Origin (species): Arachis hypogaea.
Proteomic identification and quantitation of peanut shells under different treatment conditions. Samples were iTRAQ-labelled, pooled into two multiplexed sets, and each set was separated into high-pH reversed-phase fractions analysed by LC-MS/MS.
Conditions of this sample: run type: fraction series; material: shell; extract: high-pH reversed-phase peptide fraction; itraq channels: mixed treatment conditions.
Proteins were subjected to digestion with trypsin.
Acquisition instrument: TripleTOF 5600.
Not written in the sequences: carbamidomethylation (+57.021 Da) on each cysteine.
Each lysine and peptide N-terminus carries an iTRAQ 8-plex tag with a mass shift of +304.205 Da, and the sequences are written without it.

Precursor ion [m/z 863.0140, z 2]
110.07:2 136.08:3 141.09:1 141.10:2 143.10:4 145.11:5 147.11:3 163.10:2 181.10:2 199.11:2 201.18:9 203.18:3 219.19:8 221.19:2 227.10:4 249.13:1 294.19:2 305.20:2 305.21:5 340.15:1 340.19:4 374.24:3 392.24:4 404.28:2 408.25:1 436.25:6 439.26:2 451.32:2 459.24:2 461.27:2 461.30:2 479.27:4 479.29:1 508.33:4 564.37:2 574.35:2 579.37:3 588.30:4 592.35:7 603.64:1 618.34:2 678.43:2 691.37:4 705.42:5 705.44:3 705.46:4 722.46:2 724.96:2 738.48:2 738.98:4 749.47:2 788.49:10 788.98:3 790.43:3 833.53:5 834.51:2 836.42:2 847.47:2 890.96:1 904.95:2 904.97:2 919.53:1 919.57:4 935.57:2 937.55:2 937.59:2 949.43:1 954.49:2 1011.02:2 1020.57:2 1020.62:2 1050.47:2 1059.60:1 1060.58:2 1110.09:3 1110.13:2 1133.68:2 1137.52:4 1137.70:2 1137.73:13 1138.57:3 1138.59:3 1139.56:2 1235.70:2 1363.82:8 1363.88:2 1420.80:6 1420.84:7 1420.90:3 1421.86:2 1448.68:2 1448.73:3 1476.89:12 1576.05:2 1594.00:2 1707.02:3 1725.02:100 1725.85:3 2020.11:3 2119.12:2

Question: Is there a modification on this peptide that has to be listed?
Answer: The answer is no.

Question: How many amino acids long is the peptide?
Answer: Number of residues: 10.

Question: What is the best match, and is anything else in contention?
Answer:
* SSILKPEIVM (99%)

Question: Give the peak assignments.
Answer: {"y2": 249.13, "y5": 588.30, "y6": 1020.62, "y7": 1133.68, "b1": 392.24, "b2": 479.27, "b3": 592.35, "b4": 705.44, "b5": 1137.73, "b7": 1363.82, "b8++": 738.98, "b9++": 788.49, "b2-H2O": 461.27, "b3-H2O": 574.35, "a3": 564.37}

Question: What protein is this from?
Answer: mannose-1-phosphate guanylyltransferase (Ahy_A07g032032, A0A444YCY5), residues 352 to 361.

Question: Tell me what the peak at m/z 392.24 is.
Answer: Peak m/z 392.24 -> b1: the first residue (S), charge 1+.

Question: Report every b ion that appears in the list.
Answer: b1, b2, b3, b4, b5, b7, b8 and b9.

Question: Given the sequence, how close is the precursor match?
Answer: The calculated m/z comes out at 863.0257, for an error of -13.5 ppm.